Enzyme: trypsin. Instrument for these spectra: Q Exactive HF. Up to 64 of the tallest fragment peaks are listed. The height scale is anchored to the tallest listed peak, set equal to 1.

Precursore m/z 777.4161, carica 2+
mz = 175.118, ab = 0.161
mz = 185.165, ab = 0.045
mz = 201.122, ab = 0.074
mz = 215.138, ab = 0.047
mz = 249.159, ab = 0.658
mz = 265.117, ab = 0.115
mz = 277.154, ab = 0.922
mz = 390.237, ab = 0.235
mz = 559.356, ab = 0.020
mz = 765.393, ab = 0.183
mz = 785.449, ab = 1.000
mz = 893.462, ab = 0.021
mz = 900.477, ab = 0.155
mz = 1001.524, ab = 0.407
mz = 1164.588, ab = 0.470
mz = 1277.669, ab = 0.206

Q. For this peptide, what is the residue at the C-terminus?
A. That is arginine (R).

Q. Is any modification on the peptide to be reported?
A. None to report.

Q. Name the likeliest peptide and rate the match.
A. LYLYTDPEATIVR, 99%

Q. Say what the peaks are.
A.
175.118 y1+
559.356 y5+
785.449 y7+
900.477 y8+
1001.524 y9+
1164.588 y10+
1277.669 y11+
277.154 b2+
390.237 b3+
249.159 a2+
215.138 int TI
265.117 int YT